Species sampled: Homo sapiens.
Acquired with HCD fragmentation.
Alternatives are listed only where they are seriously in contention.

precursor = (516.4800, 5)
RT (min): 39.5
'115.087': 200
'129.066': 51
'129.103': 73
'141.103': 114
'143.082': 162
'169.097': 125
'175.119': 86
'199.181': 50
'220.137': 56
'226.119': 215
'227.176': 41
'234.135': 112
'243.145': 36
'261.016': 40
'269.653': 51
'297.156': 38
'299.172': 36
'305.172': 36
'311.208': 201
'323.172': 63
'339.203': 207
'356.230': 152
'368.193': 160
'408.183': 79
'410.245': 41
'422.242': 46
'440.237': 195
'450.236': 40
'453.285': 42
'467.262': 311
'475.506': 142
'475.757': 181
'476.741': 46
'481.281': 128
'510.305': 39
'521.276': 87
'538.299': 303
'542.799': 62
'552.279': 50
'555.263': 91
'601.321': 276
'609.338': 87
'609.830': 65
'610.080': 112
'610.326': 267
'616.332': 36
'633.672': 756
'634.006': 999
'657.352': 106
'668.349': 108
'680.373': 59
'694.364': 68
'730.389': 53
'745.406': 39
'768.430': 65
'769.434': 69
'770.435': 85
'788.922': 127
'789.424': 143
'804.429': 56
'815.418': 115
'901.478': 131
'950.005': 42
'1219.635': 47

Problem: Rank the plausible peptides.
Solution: AAPAGIQAPPQSAAKPGLHFIDQHR
Conf.: 0.99
Other candidates: nothing close

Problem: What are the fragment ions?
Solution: 634.01 [y17^3+ isotope] | 633.67 [y17^3+] | 467.26 [internal PAGIQ] | 538.30 [internal PAGIQA] | 601.32 [y16^3+] | 610.33 [y10^2+] | 226.12 [internal PAG] | 339.20 [internal PAGI] | 115.09 [a2] | 440.24 [y3] | 143.08 [b2] | 368.19 [b5] | 789.42 [y14^2+ isotope] | 901.48 [y16^2+] | 481.28 [b6] | 788.92 [y14^2+] | 815.42 [y6] | 668.35 [y5] | 657.35 [y18^3+] | 555.26 [y4] | 609.34 [b7] | 175.12 [y1] | 323.17 [internal PPQ] | 680.37 [b8] | 552.28 [internal PPQSAA] | 1219.64 [y10] | 476.74 [y7^2+] | 950.01 [y17^2+] | 453.29 [a6] | 745.41 [y13^2+] | 297.16 [internal QAP] | 299.17 [internal GIQ]

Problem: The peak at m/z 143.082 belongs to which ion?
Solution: The annotation at m/z 143.082 is b2, which stands for the first 2 residues (AA), charge 1+.